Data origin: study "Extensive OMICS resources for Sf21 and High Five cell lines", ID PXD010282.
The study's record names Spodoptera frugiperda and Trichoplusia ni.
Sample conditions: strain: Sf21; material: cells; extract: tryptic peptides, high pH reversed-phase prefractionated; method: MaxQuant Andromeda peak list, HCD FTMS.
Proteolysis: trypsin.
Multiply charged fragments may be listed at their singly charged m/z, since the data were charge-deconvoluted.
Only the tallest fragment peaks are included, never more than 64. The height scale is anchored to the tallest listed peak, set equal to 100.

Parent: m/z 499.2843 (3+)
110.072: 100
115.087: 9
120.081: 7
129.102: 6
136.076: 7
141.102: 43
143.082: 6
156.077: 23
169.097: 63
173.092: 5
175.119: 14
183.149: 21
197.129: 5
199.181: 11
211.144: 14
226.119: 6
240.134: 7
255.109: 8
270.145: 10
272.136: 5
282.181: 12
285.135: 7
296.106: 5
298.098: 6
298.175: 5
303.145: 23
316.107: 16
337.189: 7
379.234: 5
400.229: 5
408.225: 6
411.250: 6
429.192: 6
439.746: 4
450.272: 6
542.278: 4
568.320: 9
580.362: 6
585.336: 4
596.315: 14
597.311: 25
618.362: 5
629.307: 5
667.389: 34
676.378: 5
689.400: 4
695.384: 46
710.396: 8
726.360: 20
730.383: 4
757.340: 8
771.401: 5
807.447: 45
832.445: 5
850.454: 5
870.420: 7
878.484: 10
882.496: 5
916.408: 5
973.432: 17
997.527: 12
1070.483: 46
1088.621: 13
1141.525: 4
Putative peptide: APAPAPLAPIGEHVR (confident, 99%)
Modified residues: none
Calculated monoisotopic mass: 1494.8307 Da
Error: +0.2 ppm
Bond coverage: 10 of 14
Measured neutral mass: 1494.831 Da
Fragment matches:
110.072	imm. H
141.102	a2
169.097	b2
175.119	y1
183.149	internal PL-CO
211.144	internal PL
240.134	b3
282.181	internal APL
337.189	b4
379.234	internal PAPL
408.225	b5
411.250	y3
439.746	y8 2+
450.272	internal PAPLA
597.311	y5
618.362	b7
689.400	b8
710.396	y6
807.447	y7
878.484	y8
1088.621	y10